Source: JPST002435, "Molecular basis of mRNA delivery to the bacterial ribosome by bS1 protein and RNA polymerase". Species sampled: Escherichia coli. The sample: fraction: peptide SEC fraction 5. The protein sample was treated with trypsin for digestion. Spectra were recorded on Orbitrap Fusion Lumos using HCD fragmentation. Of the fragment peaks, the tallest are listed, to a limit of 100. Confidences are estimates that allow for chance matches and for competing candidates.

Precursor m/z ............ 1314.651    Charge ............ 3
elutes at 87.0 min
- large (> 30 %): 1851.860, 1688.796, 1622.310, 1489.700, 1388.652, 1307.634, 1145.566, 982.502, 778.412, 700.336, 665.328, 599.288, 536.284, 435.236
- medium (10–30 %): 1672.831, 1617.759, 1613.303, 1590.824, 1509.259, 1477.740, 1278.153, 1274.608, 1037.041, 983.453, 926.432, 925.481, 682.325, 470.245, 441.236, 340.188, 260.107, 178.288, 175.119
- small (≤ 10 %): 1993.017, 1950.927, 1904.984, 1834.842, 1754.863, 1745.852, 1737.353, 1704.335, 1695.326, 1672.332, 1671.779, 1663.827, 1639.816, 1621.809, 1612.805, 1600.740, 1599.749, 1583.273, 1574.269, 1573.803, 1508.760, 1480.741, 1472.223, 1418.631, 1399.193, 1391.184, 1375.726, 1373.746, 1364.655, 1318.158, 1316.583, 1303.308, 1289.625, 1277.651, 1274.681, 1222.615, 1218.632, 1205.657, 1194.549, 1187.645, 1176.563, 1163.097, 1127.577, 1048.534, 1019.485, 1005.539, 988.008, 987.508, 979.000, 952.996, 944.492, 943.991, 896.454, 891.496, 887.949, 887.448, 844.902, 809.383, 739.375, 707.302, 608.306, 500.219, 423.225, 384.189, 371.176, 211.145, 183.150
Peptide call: VC[Carbamidomethyl]PIETPEGPNIGLINSLSVYAQTNEYGFLETPYR
Probability: 99%
Modified residues: carbamidomethylation on C2 | Monoisotopic mass: 3940.9193 Da | Neutral mass: 3940.931 Da
Peak identities: 175.119 -> y1 | 183.150 -> int. PI-CO | 211.145 -> int. PI | 260.107 -> b2 | 340.188 -> int. PIE | 371.176 -> int. C[Carbamidomethyl]PI | 435.236 -> y3 | 441.236 -> int. PIET | 470.245 -> b4 | 500.219 -> int. C[Carbamidomethyl]PIE | 536.284 -> y4 | 599.288 -> b5 | 608.306 -> int. PEGPNI | 665.328 -> y5 | 682.325 -> b6-H2O | 700.336 -> b6 | 778.412 -> y6 | 809.383 -> y13^2 | 844.902 -> y14^2 | 925.481 -> y7 | 926.432 -> b8 | 982.502 -> y8 | 983.453 -> b9 | 1019.485 -> y17^2 | 1145.566 -> y9 | 1176.563 -> y20^2 | 1194.549 -> b11 | 1274.608 -> y10 | 1307.634 -> b12 | 1318.158 -> y23^2 | 1364.655 -> b13 | 1388.652 -> y11 | 1477.740 -> b14 | 1489.700 -> y12 | 1508.760 -> y27^2 | 1509.259 -> y27^2+i | 1573.803 -> b15-NH3 | 1590.824 -> b15 | 1599.749 -> y13-H2O | 1600.740 -> y13-NH3 | 1612.805 -> y29-H2O^2 | 1613.303 -> y29-NH3^2 | 1617.759 -> y13 | 1621.809 -> y29^2 | 1622.310 -> y29^2+i | 1663.827 -> y30-NH3^2 | 1671.779 -> y14-NH3 | 1672.332 -> y30^2 | 1672.831 -> y30^2+i | 1688.796 -> y14 | 1834.842 -> y15-NH3 | 1851.860 -> y15 | 1904.984 -> b18 | 1950.927 -> y16